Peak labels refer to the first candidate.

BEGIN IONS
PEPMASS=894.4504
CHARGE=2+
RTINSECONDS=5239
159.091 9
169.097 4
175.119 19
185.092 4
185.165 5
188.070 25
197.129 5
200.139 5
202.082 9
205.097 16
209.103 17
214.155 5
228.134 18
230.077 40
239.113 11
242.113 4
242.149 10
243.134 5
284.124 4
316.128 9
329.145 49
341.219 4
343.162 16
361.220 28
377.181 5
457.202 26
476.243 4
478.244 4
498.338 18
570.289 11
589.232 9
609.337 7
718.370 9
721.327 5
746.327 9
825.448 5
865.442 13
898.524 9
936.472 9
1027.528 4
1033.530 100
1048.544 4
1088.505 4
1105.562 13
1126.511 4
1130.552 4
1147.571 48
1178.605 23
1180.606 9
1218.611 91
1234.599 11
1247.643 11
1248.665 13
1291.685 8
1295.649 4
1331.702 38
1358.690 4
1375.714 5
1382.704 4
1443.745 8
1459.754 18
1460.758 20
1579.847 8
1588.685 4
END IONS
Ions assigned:
175.119,y1
361.220,y3
476.243,y4
718.370,y6
865.442,y7
936.472,y8
1033.530,y9
1147.571,y10
1218.611,y11
1331.702,y12
1459.754,y13
230.077,b2
329.145,b3
457.202,b4
570.289,b5
1130.552,y10-NH3
202.082,a2
169.097,int PA
200.139,int VQ-CO
214.155,int QI-CO
228.134,int VQ
242.149,int QI
243.134,int IE
341.219,int VQI
343.162,int DVQ
1460.758,y13 isotope
Best hit: NDVQIANPAFIEDSVR
Reliability: high, 99%
Mods: none; Bonds covered: 12 of 15

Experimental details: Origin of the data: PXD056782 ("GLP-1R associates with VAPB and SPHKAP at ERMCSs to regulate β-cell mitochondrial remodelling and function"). Sample origin: Rattus norvegicus. Digest: trypsin. Instrument used: Q Exactive. Fragmentation used: HCD.